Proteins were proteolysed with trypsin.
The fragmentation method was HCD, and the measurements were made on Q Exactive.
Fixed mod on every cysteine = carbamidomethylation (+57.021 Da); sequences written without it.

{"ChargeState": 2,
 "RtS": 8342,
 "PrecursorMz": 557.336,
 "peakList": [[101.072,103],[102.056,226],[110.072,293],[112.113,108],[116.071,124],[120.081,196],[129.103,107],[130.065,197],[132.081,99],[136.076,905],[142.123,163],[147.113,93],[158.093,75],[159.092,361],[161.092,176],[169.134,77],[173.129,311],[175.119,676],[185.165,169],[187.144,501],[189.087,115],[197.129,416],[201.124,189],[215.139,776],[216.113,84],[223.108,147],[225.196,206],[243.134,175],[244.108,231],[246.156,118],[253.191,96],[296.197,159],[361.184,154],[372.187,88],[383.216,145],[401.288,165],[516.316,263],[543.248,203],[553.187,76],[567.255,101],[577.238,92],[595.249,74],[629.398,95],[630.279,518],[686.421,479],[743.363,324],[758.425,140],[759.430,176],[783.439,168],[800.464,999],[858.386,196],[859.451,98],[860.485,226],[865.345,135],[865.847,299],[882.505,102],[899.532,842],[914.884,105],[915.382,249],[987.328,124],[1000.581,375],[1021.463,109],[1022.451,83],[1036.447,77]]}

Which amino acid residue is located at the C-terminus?
R = arginine.

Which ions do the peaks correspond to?
- 800.464: y7
- 899.532: y8
- 215.139: b2
- 175.119: y1
- 187.144: a2
- 686.421: y6
- 197.129: b2-H2O
- 1000.581: y9
- 173.129: internal-TV-CO
- 516.316: y4
- 201.124: internal-TV
- 783.439: y7-NH3
- 401.288: y3
- 296.197: b3-H2O
- 882.505: y8-NH3
- 629.398: y5
- 372.187: internal-TVNG
- 158.093: y1-NH3

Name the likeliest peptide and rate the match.
ITVNGIDILR (firm)

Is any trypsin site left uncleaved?
There are none.